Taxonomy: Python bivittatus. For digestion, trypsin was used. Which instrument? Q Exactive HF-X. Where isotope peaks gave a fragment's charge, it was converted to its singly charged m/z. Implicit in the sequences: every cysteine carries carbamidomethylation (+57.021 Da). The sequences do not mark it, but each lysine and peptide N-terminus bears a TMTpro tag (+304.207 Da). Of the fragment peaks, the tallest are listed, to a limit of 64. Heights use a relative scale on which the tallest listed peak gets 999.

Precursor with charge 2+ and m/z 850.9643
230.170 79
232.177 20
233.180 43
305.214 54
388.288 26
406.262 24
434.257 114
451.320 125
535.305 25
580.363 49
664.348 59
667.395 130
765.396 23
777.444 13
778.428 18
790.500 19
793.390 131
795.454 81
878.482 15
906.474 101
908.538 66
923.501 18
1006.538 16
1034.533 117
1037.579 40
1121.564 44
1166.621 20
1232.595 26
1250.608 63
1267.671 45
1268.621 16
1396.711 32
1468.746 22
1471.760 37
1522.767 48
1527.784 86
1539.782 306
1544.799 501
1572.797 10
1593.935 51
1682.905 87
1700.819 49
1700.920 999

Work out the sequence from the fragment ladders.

Converting the precursor at m/z 850.9643 (2+) to neutral mass gives 1699.914 Da.

y series, read from the C-terminus, starting from water plus a proton (19.018):
y1 451.320: +432.302 = K(+304.21)
y2 580.363: +129.043 = E
y3 667.395: +87.032 = S
y4 795.454: +128.059 = Q
y5 908.538: +113.084 = L/I
y6 1037.579: +129.041 = E
y7 1166.621: +129.042 = E
y8 1267.671: +101.050 = T
Delta (MH+ - last y): 433.25 = E with the terminal +304.21

From the N-terminus, the b series, with one proton (1.007) as its origin:
b1 434.257: +433.250 = E with the terminal +304.21
b2 535.305: +101.048 = T
b3 664.348: +129.043 = E
b4 793.390: +129.042 = E
b5 906.474: +113.084 = L/I
b6 1034.533: +128.059 = Q
b7 1121.564: +87.031 = S
b8 1250.608: +129.044 = E
From the end of the b ladder to the whole peptide (MH+, less water): 432.30 = K(+304.21)

The peptide matched here is ETEELQSEK; its mass is calculated as 1699.913 Da. The mass differences alone cannot distinguish L from I.

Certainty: confident
What each peak is: 1700.920 [precursor]; 793.390 [b4]; 667.395 [y3]; 451.320 [y1]; 1034.533 [b6]; 434.257 [b1]; 906.474 [b5]; 795.454 [y4]; 908.538 [y5]; 1250.608 [b8]; 664.348 [b3]; 305.214 [whole tag]; 580.363 [y2]; 1267.671 [y8]; 1121.564 [b7]; 1037.579 [y6]; 1232.595 [b8-H2O]; 535.305 [b2]; 406.262 [a1]; 765.396 [a4]; 1166.621 [y7]; 778.428 [y4-NH3]; 1006.538 [a6]; 878.482 [a5]; 777.444 [y4-H2O]